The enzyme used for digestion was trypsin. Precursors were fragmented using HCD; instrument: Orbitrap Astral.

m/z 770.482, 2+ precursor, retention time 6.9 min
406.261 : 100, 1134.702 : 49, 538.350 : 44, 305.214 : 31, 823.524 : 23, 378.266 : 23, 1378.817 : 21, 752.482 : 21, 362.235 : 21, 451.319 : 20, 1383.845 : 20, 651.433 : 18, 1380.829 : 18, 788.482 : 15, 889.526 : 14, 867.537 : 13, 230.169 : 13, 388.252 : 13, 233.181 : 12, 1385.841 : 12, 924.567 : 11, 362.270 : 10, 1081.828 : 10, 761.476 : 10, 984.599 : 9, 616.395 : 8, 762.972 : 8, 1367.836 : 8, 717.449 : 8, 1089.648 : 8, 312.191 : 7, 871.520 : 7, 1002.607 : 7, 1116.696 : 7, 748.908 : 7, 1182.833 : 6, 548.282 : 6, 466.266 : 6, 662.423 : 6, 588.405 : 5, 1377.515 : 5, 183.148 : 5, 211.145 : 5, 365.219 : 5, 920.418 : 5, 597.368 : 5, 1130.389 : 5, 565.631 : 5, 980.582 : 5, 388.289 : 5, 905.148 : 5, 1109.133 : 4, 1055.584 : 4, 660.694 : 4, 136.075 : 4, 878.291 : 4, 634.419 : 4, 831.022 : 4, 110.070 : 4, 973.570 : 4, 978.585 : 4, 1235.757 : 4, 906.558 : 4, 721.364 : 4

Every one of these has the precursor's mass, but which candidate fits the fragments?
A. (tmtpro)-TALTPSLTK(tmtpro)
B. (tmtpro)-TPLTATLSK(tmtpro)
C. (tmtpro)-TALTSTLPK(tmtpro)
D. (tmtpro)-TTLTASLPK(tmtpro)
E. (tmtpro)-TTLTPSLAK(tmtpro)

B fits best.

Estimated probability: 99%
Identified fragments:
- 406.261: b1
- 1134.702: y8
- 538.350: y2
- 305.214: cleaved tag
- 823.524: y5
- 378.266: a1
- 752.482: y4
- 451.319: y1
- 651.433: y3
- 788.482: b5
- 889.526: b6
- 924.567: y6
- 761.476: prec-H2O(2+)
- 984.599: b7-H2O
- 616.395: b3
- 717.449: b4
- 1089.648: b8
- 312.191: internal-PLT
- 871.520: b6-H2O
- 1002.607: b7
- 1116.696: y8-H2O
- 588.405: a3
- 183.148: internal-PL-CO
- 211.145: internal-PL
- 906.558: y6-H2O